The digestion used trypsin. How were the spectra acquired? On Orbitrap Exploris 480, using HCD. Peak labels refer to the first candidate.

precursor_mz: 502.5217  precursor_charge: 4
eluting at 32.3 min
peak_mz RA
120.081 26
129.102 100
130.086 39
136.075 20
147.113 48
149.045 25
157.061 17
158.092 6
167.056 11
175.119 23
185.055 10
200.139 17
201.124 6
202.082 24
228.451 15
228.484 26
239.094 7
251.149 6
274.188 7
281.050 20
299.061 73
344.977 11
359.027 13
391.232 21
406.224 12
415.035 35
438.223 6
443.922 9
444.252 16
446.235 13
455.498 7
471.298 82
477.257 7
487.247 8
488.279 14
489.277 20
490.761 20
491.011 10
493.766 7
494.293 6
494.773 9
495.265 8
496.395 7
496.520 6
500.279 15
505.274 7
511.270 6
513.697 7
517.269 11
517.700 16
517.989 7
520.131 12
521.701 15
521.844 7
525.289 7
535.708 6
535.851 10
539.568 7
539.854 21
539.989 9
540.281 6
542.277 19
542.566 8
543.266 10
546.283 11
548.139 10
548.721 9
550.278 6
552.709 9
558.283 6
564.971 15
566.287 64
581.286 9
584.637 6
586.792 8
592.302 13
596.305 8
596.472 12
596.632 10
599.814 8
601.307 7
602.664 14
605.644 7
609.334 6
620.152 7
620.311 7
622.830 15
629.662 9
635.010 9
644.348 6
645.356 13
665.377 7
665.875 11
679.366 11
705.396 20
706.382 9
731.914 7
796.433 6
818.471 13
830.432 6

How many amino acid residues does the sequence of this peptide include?
17 residues.

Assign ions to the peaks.
147.113 y1
391.232 y3
705.396 y6
818.471 y7
731.914 y12^2
488.279 y12^3
796.433 y13^2
564.971 y14^3
602.664 y15^3
202.082 b2
129.102 y1-H2O
130.086 y1-NH3
185.055 b2-NH3
586.792 b10-NH3^2
120.081 imm F

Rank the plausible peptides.
1. SNLTEHEKIHIGEKPFK - 99%

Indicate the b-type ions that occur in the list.
b2.

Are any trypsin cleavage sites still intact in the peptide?
Yes, 1; the enzyme did not cut after K8.

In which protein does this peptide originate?
Zinc finger protein OZF (ZNF146, Q15072), residues 141 to 157.